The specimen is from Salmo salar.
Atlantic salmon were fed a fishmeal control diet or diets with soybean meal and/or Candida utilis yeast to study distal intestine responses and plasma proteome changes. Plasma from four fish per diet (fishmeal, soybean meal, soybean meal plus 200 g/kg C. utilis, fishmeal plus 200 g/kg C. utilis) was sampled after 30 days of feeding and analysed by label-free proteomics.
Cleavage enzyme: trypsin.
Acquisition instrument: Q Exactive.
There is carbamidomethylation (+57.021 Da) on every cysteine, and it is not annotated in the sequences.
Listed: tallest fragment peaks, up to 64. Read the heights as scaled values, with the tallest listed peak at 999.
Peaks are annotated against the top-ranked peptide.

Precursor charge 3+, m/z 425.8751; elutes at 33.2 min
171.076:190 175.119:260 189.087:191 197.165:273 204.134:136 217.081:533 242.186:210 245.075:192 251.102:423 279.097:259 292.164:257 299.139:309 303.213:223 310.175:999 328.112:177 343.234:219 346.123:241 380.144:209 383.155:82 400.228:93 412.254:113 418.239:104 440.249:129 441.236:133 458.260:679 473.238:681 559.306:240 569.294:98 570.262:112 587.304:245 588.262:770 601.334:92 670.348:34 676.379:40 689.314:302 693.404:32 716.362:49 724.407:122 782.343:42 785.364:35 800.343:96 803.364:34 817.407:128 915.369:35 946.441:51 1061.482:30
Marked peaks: {"y(2) +YK": 310.175, "y(3) +Y": 473.238, "y(4) +D": 588.262, "y(5) +T": 689.314, "b(2) +KI": 242.186, "b(3) +T": 343.234, "b(4) +D": 458.260, "b(5) +E": 587.304, "y(2)-H2O": 292.164, "y(4)-H2O": 570.262, "y(6)-H2O": 800.343, "y(7)-H2O": 915.369, "b(4)-H2O": 440.249, "b(4)-NH3": 441.236, "b(5)-H2O": 569.294, "b(6)-H2O": 670.348, "b(7)-H2O": 785.364, "a(5)": 559.306, "int(TD-CO)": 189.087, "int(TD)": 217.081, "int(DE)": 245.075, "int(DY-CO)": 251.102, "int(DY)": 279.097, "int(TDE-H2O)": 328.112, "int(TDE)": 346.123, "int(TDY)": 380.144}
Candidates, best first:
- KITDETDYYK	secure, 99%
Share of listed intensity explained: 76% | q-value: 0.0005 | Neutral mass: 1274.603 Da